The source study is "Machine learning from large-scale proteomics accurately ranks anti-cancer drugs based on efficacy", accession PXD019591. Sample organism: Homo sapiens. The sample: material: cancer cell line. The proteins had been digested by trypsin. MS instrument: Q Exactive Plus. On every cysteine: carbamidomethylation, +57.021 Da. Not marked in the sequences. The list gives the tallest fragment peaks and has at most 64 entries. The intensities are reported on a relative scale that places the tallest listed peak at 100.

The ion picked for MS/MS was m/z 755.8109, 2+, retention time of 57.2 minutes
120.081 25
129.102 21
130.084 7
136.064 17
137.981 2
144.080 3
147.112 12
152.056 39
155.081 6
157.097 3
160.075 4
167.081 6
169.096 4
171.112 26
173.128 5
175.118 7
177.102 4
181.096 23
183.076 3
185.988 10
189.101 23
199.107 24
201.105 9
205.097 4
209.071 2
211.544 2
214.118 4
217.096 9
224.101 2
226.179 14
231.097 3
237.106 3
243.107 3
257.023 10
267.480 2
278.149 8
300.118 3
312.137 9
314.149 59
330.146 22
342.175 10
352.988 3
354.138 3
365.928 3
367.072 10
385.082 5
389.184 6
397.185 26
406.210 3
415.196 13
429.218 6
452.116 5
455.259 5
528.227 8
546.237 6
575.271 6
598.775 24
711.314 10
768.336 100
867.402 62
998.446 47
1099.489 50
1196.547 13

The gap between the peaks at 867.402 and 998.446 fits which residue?
With a residue mass of 131.040, methionine (M) matches the gap of 131.044.

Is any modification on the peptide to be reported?
Yes. Reportable: phosphorylation on S1.

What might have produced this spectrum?
S[Phospho]FPTMVGSSMQMK, 0.99

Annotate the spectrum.
147.112: y1 | 278.149: y2 | 406.210: y3 | 711.314: y6 | 768.336: y7 | 867.402: y8 | 998.446: y9 | 1099.489: y10 | 1196.547: y11 | 598.775: y11(2+) | 129.102: y1-H2O | 130.084: y1-NH3 | 389.184: y3-NH3 | 217.096: b2-H3PO4 | 314.149: b3-H3PO4 | 415.196: b4-H3PO4 | 546.237: b5-H3PO4 | 157.097: internal VG | 171.112: internal PT-CO | 181.096: internal PT-H2O | 199.107: internal PT | 312.137: internal PTM-H2O | 330.146: internal PTM | 429.218: internal PTMV | 120.081: Imm-F